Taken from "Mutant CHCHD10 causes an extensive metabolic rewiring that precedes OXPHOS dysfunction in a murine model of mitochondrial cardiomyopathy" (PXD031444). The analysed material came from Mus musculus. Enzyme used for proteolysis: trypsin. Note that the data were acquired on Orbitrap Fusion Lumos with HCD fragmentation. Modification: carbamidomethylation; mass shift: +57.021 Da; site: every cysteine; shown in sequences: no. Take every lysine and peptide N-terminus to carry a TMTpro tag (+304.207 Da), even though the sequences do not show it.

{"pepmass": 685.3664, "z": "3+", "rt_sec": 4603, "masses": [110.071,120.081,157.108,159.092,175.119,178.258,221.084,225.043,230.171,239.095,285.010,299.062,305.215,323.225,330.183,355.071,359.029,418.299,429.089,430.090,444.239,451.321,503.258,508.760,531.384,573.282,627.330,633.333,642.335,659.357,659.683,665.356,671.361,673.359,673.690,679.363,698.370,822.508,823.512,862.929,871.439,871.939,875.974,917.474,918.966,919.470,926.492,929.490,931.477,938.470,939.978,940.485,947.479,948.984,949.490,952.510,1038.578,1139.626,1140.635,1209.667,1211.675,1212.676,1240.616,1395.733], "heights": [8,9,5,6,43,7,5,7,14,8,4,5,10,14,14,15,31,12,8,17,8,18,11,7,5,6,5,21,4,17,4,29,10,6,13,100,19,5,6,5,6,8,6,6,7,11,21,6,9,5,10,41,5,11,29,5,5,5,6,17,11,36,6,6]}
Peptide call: IQLVEEELDRAQER plus a sodium ion in place of a proton (+21.982 Da), site not determined
Est. probability: 90%
Peaks accounted for: 157.108 y1-H2O, 175.119 y1, 305.215 tag ion, 330.183 y5^2+, 418.299 b1, 444.239 y7^2+, 503.258 y4, 508.760 y8^2+, 573.282 y9^2+, 642.335 y5-NH3, 659.357 y5, 679.363 parent-H2O^3+, 875.974 b12^2+, 931.477 b13-H2O^2+, 940.485 b13^2+, 1038.578 b6, 1395.733 b9